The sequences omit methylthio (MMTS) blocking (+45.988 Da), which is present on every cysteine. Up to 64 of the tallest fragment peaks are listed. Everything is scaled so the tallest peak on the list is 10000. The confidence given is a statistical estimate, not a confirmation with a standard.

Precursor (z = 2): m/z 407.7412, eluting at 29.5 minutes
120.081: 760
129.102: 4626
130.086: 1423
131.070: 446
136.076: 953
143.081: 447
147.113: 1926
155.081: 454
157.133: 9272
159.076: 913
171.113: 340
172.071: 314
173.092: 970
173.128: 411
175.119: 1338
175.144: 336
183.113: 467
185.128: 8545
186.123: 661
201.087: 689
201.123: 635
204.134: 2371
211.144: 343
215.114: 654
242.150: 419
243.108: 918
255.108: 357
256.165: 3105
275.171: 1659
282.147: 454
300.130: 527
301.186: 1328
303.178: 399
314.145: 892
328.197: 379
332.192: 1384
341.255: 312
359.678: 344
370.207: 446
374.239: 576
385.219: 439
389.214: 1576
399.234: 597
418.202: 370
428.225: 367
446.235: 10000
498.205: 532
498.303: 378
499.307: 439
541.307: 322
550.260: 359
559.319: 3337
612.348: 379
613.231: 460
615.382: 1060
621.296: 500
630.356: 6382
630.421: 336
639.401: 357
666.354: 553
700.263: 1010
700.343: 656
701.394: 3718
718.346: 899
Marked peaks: 147.113 (y1 +K) | 204.134 (y2 +G) | 275.171 (y3 +A) | 332.192 (y4 +G) | 389.214 (y5 +G) | 446.235 (y6 +G) | 559.319 (y7 +I) | 630.356 (y8 +A) | 701.394 (y9 +A) | 185.128 (b2 +LA) | 256.165 (b3 +A) | 129.102 (y1-18) | 130.086 (y1-17) | 186.123 (y2-18) | 157.133 (a2) | 143.081 (internal-AA) | 171.113 (internal-IG) | 172.071 (internal-GGG) | 242.150 (internal-AIG) | 243.108 (internal-GGGA)
Best hit: LAAIGGGAGK
P(correct): 99%
Competing matches: -
PTMs: none; Precursor mass error: -3.7 ppm; Bond coverage: 9 of 9; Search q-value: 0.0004; Observed mass: 813.468 Da; Peptide ends: one end was not made by the enzyme; Order not fixed by the main ion series: none

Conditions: The specimen is from Marchantia polymorpha. Digested with trypsin. Instrument and fragmentation method: Orbitrap Exploris 480, HCD.